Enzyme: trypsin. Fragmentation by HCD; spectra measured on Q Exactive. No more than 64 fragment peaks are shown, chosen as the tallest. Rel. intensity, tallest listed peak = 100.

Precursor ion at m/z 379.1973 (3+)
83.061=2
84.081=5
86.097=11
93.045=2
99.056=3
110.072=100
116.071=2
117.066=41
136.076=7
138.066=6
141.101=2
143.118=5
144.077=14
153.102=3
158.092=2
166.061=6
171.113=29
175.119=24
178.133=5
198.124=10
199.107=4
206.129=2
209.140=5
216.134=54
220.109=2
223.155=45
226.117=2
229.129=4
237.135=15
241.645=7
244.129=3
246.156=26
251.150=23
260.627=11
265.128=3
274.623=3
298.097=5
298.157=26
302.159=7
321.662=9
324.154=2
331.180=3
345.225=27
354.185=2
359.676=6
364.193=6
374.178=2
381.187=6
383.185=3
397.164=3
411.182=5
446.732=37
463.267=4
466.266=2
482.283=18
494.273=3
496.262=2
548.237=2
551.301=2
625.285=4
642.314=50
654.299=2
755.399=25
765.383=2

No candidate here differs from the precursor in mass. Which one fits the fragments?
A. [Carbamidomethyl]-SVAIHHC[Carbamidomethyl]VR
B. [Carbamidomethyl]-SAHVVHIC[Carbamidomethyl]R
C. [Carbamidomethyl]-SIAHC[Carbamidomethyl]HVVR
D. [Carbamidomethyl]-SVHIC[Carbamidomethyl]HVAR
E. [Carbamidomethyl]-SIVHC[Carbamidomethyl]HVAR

[Carbamidomethyl]-SVHIC[Carbamidomethyl]HVAR (D).

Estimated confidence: 85%
Annotation: [(110.072, "imm(H)"), (216.134, "a2"), (642.314, "y5"), (223.155, "internal HI-CO"), (117.066, "a1"), (446.732, "y7²⁺"), (171.113, "internal VA"), (345.225, "y3"), (246.156, "y2"), (298.157, "y7³⁺"), (755.399, "y6"), (175.119, "y1"), (251.150, "internal HI"), (482.283, "y4"), (237.135, "internal VH"), (86.097, "imm(L/I)"), (321.662, "y5²⁺"), (241.645, "y4²⁺"), (381.187, "b3"), (143.118, "internal VA-CO"), (411.182, "internal HIC[Carbamidomethyl]"), (209.140, "internal VH-CO"), (298.097, "internal C[Carbamidomethyl]H"), (229.129, "y2-NH3"), (625.285, "y5-NH3"), (331.180, "y8³⁺"), (397.164, "internal C[Carbamidomethyl]HV"), (244.129, "b2"), (494.273, "b4"), (226.117, "b2-H2O"), (158.092, "y1-NH3"), (654.299, "b5"), (548.237, "internal HIC[Carbamidomethyl]H"), (496.262, "y8²⁺")]